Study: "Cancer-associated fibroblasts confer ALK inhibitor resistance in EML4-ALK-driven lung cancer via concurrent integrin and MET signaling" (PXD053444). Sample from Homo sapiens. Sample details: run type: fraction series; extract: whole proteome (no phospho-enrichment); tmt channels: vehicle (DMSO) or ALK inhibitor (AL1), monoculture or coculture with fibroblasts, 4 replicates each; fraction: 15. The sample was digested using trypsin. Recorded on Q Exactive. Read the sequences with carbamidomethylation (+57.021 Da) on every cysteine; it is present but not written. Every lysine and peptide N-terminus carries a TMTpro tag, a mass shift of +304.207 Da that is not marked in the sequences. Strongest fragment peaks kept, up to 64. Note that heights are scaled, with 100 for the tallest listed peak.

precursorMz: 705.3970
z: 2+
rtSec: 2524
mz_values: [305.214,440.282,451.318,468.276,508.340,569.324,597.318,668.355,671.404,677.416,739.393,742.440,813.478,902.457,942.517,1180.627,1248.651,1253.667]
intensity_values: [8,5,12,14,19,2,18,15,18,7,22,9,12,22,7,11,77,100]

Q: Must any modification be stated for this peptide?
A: No, there is none to report.

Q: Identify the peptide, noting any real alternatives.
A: YEAAYGK - near certain, 99%

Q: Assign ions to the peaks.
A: 902.457 b5 | 739.393 b4 | 508.340 y2 | 597.318 b2 | 671.404 y3 | 668.355 b3 | 468.276 b1 | 451.318 y1 | 813.478 y5 | 742.440 y4 | 305.214 tag ion | 942.517 y6 | 440.282 a1 | 569.324 a2

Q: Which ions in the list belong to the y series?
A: y1, y2, y3, y4, y5 and y6.